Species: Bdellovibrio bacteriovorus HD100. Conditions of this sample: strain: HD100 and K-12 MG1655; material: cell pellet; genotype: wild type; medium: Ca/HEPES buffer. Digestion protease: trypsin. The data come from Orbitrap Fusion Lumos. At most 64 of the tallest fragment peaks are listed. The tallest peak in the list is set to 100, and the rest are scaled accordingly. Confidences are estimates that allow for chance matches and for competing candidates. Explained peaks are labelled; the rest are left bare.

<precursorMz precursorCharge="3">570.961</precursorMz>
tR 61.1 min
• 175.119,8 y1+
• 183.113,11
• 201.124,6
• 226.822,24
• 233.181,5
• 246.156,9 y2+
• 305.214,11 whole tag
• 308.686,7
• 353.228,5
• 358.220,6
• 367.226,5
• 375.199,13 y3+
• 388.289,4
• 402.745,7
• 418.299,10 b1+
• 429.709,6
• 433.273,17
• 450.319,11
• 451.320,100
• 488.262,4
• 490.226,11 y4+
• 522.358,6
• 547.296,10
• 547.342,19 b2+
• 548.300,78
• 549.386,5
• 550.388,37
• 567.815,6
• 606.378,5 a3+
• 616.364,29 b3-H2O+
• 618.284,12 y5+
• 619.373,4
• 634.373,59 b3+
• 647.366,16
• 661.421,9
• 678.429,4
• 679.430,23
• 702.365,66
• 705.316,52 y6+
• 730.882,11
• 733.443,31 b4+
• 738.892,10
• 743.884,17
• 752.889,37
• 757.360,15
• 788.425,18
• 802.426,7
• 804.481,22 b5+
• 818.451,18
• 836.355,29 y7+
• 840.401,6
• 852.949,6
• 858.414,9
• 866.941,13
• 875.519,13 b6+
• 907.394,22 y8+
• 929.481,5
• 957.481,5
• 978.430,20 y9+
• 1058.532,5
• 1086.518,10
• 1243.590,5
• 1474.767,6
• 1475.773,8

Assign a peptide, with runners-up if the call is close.
  (tmtpro)-LESVAAMSQDEAR | 99%

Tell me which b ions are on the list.
b1, b2, b3, b4, b5 and b6.

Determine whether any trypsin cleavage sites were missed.
There are none.

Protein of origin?
Ribonuclease Y 1 (rny1, Q6MNQ3), residues 145 to 157.

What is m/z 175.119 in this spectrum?
Peak m/z 175.119 -> y1+: the last residue (R), charge 1+.